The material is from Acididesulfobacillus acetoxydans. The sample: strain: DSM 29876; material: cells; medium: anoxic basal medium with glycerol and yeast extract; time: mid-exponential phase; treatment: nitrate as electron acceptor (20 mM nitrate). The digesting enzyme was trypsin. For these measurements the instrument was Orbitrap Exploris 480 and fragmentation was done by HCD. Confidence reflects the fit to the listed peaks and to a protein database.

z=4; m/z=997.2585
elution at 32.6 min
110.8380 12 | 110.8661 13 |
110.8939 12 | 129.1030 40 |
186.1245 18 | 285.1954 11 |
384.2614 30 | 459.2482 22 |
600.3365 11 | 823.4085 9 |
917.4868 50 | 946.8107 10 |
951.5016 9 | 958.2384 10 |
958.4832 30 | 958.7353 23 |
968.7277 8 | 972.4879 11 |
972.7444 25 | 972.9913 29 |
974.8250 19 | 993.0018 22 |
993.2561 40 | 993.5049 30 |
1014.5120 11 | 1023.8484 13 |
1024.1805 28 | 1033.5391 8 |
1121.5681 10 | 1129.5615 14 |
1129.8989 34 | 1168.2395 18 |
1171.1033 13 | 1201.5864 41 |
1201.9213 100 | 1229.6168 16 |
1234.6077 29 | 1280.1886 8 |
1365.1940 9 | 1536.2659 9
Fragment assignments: 917.49 (y8) | 459.25 (y8^2) | 1121.57 (y10 +GF) | 951.50 (y17^2) | 1171.10 (y20^2 +YLY) | 1129.56 (y29^3) | 1201.59 (y31^3 +TD) | 1234.61 (y32^3 +V) | 958.24 (y33^4 +K) | 972.49 (y34^4 +G) | 285.20 (b3 +VGK) | 384.26 (b4 +V) | 600.34 (b6 +TD) | 823.41 (b15^2) | 974.83 (b26^3) | 1023.85 (b27^3 +F) | 129.10 (a2) | 993.00 (precursor-NH3^4) | 186.12 (internal-GK) | 958.48 (y33^4 13C) | 958.74 (y33^4 13C2) | 972.74 (y34^4 13C) | 972.99 (y34^4 13C2) | 993.26 (precursor-NH3^4 13C) | 993.50 (precursor-NH3^4 13C2) | 1024.18 (b27^3 13C) | 1129.90 (y29^3 13C) | 1201.92 (y31^3 13C)
Call: VGKVTDSLSRQEETDYLYLRGPYGHGFPLEQFAGR
Estimated probability: 0.60
Alternative assignments: none in contention
Observed mass: 3985.005 Da